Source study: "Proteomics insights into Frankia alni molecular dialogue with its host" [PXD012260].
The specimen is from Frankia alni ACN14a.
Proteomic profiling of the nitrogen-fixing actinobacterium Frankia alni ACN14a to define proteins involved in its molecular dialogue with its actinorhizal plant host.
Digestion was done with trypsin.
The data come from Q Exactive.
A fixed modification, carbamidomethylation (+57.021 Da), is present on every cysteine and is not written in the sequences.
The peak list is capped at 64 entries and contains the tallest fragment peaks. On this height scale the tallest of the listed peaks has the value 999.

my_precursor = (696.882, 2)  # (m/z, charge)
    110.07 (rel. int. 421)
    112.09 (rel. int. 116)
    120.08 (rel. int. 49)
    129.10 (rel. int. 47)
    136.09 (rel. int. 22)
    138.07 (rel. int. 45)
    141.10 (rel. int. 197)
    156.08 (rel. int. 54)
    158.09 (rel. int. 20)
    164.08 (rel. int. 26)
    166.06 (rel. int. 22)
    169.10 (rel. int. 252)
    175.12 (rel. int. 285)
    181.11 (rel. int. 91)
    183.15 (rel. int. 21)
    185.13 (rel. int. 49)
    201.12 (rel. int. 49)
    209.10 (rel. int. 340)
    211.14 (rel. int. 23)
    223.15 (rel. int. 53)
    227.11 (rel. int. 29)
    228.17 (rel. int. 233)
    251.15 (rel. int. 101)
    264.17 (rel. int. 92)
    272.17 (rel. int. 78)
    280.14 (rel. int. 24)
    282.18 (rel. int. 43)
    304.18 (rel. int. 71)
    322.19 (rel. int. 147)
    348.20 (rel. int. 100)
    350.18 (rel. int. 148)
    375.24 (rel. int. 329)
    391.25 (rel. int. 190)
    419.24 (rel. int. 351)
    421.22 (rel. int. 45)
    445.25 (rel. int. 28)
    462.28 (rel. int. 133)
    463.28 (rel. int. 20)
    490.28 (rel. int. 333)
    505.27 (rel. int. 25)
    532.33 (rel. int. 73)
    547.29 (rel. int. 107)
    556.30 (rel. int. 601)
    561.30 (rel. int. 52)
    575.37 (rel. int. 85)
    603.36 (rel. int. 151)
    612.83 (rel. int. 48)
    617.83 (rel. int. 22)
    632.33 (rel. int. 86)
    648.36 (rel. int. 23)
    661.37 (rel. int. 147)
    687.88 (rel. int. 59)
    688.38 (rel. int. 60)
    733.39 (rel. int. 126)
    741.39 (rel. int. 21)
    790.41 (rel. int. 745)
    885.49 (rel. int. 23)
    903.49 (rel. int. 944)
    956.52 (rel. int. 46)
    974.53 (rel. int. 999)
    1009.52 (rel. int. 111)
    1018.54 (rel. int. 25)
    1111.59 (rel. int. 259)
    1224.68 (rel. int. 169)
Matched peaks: 175.12 -> y1+ +R, 375.24 -> y3+ +TV, 561.30 -> y5+ +AD, 632.33 -> y6+ +A, 733.39 -> y7+ +T, 790.41 -> y8+ +G, 974.53 -> y10+ +AL, 1111.59 -> y11+ +H, 556.30 -> y11++, 1224.68 -> y12+ +L, 661.37 -> y13++ +P, 169.10 -> b2+ +AP, 282.18 -> b3+ +L, 419.24 -> b4+ +H, 490.28 -> b5+ +A, 603.36 -> b6+ +L, 1018.54 -> b11+, 158.09 -> y1-NH3+, 956.52 -> y10-H2O+, 547.29 -> y11-H2O++, 264.17 -> b3-H2O+, 885.49 -> b10-H2O+, 141.10 -> a2+, 391.25 -> a4+, 462.28 -> a5+, 575.37 -> a6+, 687.88 -> p-H2O++, 688.38 -> p-NH3++, 181.11 -> internal-HA-CO, 183.15 -> internal-PL-CO, 185.13 -> internal-AL, 201.12 -> internal-TV, 209.10 -> internal-HA, 211.14 -> internal-PL, 223.15 -> internal-LH-CO, 251.15 -> internal-LH, 322.19 -> internal-LHA, 348.20 -> internal-PLH, 532.33 -> internal-PLHAL, 110.07 -> imm H, 112.09 -> imm R-NH3
Sequence: APLHALGTAADTVR (99%)
PTMs: none; Formula: C60H101N19O19; Calculated mass: 1391.7521 Da; Intensity explained: 78%; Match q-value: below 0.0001; Taxon: Frankia alni; Observed mass: 1391.749 Da; Stretches of unproven order: A10-D11, T12-V13